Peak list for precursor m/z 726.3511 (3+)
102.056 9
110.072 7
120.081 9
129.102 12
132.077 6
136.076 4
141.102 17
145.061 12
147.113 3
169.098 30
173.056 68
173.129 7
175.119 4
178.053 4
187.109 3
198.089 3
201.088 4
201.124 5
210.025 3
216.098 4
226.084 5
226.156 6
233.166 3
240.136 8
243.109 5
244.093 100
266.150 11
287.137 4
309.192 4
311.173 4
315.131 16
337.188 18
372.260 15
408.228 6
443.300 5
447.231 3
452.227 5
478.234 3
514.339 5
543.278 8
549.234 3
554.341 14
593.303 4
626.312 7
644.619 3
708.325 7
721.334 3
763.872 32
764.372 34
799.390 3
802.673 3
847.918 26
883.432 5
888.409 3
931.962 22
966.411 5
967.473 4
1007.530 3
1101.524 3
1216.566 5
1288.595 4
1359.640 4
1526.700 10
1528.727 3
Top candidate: [+43.0058]-EAAPAPAPAAADDDEEVAAPKK
Est. probability: 0.90
Theoretical neutral mass: 2176.0284 Da; Share of listed intensity explained: 74%; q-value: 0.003; Residues the ladder does not order: P8-A11, D12-V17, P20-K21
Labelled peaks: 244.09 b2; 173.06 b1; 764.37 y15++ isotope; 763.87 y15++; 169.10 internal AP; 847.92 y17++; 931.96 y19++; 337.19 internal APAP; 141.10 internal AP-CO; 315.13 b3; 372.26 y3; 145.06 a1; 129.10 y1-H2O; 266.15 internal PAP; 102.06 imm E; 240.14 internal AAP; 226.16 internal PK; 408.23 internal PAPAA; 883.43 y18++; 514.34 y5; 1216.57 y11; 226.08 b2-H2O; 443.30 y4; 311.17 internal AAPA; 216.10 a2; 287.14 a3; 967.47 y20++; 147.11 y1; 799.39 y16++

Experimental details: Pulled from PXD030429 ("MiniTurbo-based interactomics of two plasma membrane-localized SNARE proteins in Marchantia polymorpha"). Species of origin: Marchantia polymorpha. Proteins were digested with trypsin. Instrument and fragmentation method: Q Exactive, HCD.